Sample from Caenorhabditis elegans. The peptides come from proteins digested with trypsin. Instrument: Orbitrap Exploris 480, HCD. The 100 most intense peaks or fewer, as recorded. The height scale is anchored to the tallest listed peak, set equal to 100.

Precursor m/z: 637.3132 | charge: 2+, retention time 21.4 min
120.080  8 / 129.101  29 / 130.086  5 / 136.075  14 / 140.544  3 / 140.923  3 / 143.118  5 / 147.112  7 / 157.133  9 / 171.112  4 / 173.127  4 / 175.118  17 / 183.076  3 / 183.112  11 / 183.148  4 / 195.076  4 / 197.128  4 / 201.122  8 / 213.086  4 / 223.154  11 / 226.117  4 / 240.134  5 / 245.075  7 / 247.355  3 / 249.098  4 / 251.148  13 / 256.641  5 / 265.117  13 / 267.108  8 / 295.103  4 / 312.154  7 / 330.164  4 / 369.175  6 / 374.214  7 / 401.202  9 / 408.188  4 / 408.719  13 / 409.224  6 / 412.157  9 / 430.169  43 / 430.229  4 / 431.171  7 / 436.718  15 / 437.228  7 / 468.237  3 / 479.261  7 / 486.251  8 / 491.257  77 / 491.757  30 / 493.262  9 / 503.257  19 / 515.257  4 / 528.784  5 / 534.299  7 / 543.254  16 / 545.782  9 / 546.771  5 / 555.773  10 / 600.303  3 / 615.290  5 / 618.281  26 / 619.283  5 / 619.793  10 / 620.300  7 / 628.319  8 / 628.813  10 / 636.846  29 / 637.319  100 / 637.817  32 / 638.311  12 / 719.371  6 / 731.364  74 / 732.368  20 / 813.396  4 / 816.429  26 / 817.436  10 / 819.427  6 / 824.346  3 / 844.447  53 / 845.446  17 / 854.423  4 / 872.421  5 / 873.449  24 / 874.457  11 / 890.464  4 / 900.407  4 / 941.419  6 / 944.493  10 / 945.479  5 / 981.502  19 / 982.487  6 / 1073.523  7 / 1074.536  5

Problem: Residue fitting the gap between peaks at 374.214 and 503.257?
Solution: The gap is 129.043, which matches glutamate (E), residue mass 129.043.

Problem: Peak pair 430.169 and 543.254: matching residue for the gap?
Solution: Subtraction gives 113.085, which matches the residue mass of leucine or isoleucine (L/I) (113.084).

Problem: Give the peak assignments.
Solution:
- y1, 175.118
- y3, 374.214
- y4, 503.257
- y5, 618.281
- y6, 731.364
- y7, 844.447
- y8, 981.502
- y8²⁺, 491.257
- y9²⁺, 555.773
- b3, 430.169
- b4, 543.254
- b7, 900.407
- y9-H2O²⁺, 546.771
- b3-H2O, 412.157
- a2, 265.117
- a4, 515.257
- internal HL-CO, 223.154
- internal DE, 245.075
- internal EH-H2O, 249.098
- internal HL, 251.148
- internal EH, 267.108
- internal HLLD, 479.261
- immonium Y, 136.075
- b3 M+1, 431.171
- y8²⁺ M+1, 491.757
- y5 M+1, 619.283
- y6 M+1, 732.368
- y7 M+1, 845.446

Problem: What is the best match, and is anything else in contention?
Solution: YEHLLDEAQR
Posterior probability: 0.99
Other possibilities: n/a

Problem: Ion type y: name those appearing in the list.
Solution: y1, y3, y4, y5, y6, y7, y8 and y9.

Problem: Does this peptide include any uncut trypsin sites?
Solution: None were missed.